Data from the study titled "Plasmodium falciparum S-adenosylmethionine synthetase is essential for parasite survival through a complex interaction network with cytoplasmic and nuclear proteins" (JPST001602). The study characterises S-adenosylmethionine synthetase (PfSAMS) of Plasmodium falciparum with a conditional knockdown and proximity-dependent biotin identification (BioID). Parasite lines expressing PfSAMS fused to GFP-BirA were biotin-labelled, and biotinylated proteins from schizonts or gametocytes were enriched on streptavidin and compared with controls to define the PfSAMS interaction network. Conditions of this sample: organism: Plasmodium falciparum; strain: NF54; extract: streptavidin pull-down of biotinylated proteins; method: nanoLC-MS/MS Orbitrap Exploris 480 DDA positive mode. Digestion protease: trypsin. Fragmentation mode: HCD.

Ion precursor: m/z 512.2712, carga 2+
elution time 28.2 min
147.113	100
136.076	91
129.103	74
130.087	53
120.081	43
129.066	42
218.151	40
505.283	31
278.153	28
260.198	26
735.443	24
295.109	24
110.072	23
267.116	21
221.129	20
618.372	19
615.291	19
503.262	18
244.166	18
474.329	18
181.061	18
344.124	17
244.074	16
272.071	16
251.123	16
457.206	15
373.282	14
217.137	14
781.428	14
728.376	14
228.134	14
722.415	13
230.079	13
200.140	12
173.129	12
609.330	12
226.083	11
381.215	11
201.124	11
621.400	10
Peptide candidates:
#1 QNYLNLMK (0.99)
Mods: none; Formula: C45H74N12O13S; Theoretical neutral mass: 1022.5219 Da; Precursor error: +5.8 ppm; Intensity explained: 47%; Bond coverage: 5 of 7; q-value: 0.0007; Measured neutral mass: 1022.528 Da
Interpreted peaks:
m/z 129.103: y1-H2O
m/z 130.087: y1-NH3
m/z 136.076: Imm-Y
m/z 147.113: y1
m/z 226.083: b2-NH3
m/z 278.153: y2
m/z 503.262: precursor-H2O++
m/z 505.283: y4
m/z 615.291: b5-H2O
m/z 618.372: y5
m/z 728.376: b6-H2O
m/z 781.428: y6